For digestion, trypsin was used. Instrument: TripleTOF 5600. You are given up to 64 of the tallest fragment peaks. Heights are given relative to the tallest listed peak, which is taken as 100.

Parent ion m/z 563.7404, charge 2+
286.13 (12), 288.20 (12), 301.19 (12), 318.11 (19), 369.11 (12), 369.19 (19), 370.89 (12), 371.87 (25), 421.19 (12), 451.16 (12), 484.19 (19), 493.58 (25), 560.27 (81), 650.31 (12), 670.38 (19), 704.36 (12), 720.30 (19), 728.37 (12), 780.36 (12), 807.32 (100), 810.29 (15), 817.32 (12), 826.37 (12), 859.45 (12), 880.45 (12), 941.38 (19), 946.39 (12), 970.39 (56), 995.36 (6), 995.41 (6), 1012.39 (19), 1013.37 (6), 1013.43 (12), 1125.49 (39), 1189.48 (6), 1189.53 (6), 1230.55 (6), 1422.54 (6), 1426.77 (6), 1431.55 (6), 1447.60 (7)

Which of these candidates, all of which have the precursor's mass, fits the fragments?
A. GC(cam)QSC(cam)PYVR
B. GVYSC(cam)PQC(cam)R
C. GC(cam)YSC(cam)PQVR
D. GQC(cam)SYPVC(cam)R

Option B, GVYSC(cam)PQC(cam)R.

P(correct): 99%
Identified fragments: 560.27: y4, 720.30: y5, 807.32: y6, 970.39: y7